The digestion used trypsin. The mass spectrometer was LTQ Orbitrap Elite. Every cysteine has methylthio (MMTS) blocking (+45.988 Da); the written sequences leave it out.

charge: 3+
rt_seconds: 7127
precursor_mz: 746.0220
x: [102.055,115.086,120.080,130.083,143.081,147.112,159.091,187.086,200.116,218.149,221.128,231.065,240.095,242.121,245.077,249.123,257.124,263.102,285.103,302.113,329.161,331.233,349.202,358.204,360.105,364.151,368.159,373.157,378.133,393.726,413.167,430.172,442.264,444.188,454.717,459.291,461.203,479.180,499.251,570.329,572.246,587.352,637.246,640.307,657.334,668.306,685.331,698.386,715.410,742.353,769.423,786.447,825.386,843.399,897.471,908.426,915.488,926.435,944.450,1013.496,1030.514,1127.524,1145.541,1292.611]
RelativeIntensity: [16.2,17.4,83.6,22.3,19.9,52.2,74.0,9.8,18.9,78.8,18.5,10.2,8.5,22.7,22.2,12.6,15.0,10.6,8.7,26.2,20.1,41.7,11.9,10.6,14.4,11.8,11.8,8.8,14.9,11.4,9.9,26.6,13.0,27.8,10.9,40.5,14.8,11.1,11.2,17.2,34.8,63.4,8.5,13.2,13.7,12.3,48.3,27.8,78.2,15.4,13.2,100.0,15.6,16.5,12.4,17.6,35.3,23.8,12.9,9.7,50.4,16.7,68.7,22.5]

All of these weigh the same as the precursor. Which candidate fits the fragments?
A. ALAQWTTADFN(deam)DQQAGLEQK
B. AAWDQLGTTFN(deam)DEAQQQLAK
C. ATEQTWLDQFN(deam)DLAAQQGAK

B fits best.

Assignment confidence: firm
Peak labels: 102.055 -> imm E | 115.086 -> a2 | 120.080 -> imm F | 143.081 -> b2 | 147.112 -> y1 | 159.091 -> imm W | 218.149 -> y2 | 221.128 -> TF-CO internal | 245.077 -> DE internal | 249.123 -> TF internal | 257.124 -> QQ internal | 263.102 -> FN(deam) internal | 302.113 -> WD internal | 329.161 -> b3 | 331.233 -> y3 | 358.204 -> y6^2+ | 360.105 -> N(deam)DE internal | 364.151 -> TFN(deam) internal | 393.726 -> y7^2+ | 430.172 -> WDQ internal | 442.264 -> y4-NH3 | 444.188 -> b4 | 459.291 -> y4 | 479.180 -> TFN(deam)D internal | 570.329 -> y5-NH3 | 572.246 -> b5 | 587.352 -> y5 | 657.334 -> a6 | 668.306 -> b6-NH3 | 685.331 -> b6 | 698.386 -> y6-NH3 | 715.410 -> y6 | 742.353 -> b7 | 769.423 -> y7-NH3 | 786.447 -> y7 | 825.386 -> b8-H2O | 843.399 -> b8 | 897.471 -> y8-H2O | 915.488 -> y8 | 926.435 -> b9-H2O | 944.450 -> b9 | 1013.496 -> y9-NH3 | 1030.514 -> y9 | 1127.524 -> y10-H2O | 1145.541 -> y10 | 1292.611 -> y11